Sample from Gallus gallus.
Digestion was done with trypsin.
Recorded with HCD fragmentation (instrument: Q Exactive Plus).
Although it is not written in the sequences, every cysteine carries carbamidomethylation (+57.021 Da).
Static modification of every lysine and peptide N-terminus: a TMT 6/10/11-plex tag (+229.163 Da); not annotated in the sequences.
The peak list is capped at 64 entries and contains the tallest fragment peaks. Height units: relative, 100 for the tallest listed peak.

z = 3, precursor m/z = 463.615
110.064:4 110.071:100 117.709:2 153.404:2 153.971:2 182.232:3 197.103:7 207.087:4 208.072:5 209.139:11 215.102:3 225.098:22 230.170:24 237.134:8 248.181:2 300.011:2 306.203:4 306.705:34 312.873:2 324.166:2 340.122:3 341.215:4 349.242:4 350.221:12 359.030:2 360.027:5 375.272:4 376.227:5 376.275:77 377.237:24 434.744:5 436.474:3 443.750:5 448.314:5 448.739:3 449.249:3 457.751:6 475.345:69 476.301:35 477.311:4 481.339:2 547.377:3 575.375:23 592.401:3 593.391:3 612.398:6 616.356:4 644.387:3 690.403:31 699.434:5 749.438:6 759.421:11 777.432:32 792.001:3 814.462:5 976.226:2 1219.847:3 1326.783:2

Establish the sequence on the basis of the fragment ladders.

The precursor at m/z 463.615, charge 3+, has a neutral mass of 1387.823 Da.

Beginning at water plus a proton (19.018), read the y ions from the C-terminus:
y1 376.275: +357.257 = K(+229.16)
y2 475.345: +99.070 = V
y3 612.398: +137.053 = H
y4 699.434: +87.036 = S
y5 814.462: +115.028 = perhaps D
Interval from the last y ion to the full peptide (MH+): 574.37 = an open gap

b ladder (N-terminus first), start = proton (1.007):
b1 377.237: +376.230 = F with the terminal +229.16
b2 476.301: +99.064 = V
b3 575.375: +99.074 = V
b4 690.403: +115.028 = perhaps D
b5 777.432: +87.029 = S
Going from the last b ion to the whole peptide (MH+ minus water): 593.39 = an open gap

Sequence with mass gaps: FVV<115.028>SHVK.

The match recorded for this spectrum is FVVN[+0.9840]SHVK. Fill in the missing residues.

Gap 115.028 -> N[+0.9840] (115.027)
Peptide mass: 1387.823 Da (calculated).

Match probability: 99%
Marked peaks: 110.071 imm. H, 197.103 internal-SH-CO, 207.087 internal-SH-H2O, 209.139 internal-HV-CO, 215.102 internal-VN[+0.9840], 225.098 internal-SH, 230.170 whole tag, 237.134 internal-HV, 306.705 y3²⁺, 324.166 internal-SHV, 341.215 y4-H2O²⁺, 349.242 a1, 350.221 y4²⁺, 376.275 y1, 377.237 b1, 448.314 a2, 448.739 b6-H2O²⁺, 457.751 b6²⁺, 475.345 y2, 476.301 b2, 547.377 a3, 575.375 b3, 612.398 y3, 690.403 b4, 699.434 y4, 749.438 a5, 759.421 b5-H2O, 777.432 b5, 814.462 y5